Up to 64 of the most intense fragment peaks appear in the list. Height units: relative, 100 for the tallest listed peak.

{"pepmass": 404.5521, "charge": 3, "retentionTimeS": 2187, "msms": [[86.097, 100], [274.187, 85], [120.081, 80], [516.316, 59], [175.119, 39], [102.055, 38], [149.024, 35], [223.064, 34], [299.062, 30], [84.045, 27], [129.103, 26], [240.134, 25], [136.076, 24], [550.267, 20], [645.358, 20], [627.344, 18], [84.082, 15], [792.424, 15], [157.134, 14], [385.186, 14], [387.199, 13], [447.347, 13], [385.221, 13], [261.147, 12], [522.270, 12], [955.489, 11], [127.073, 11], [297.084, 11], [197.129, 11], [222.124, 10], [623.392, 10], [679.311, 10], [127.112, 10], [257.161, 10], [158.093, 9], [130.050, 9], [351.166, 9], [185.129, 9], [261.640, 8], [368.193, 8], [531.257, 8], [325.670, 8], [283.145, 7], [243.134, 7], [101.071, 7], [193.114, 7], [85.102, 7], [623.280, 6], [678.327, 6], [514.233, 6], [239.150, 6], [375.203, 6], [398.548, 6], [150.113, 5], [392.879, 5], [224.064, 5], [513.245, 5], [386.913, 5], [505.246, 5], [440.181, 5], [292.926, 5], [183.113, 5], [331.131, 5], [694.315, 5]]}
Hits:
- QKYFELEVR, near certain, 99%
Calculated mass: 1210.6346 Da; Share of listed intensity explained: 62%; Bonds covered: 6 of 8; Protein's organism: Homo sapiens; Order not fixed by the main ion series: Q1-K2, L6-E7
Marked peaks:
y1: 175.12
y2: 274.19
y4: 516.32
y5: 645.36
y6: 792.42
y7: 955.49
b2: 257.16
y1-NH3: 158.09
y3-H2O: 385.22
y3-H2O(2+): 193.11
y5-H2O: 627.34
b2-H2O: 239.15
b2-NH3: 240.13
b4-NH3: 550.27
b5-H2O: 678.33
b5-NH3: 679.31
a1: 101.07
precursor-H2O(3+): 398.55
internal EL: 243.13
internal YFE: 440.18
imm(E-H2O): 84.05
imm(K-NH3): 84.08
imm(L/I): 86.10
imm(E): 102.06
imm(F): 120.08
imm(Y): 136.08

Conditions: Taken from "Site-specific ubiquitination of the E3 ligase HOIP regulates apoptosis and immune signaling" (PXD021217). Material from Homo sapiens was analysed. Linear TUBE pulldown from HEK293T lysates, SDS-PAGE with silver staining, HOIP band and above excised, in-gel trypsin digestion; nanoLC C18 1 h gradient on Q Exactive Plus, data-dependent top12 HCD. Recorded for this sample: strain: HEK293T; material: cells; extract: GST-linear TUBE pulldown, in-gel tryptic digest. Proteolysis: trypsin. MS2 fragmentation method: HCD.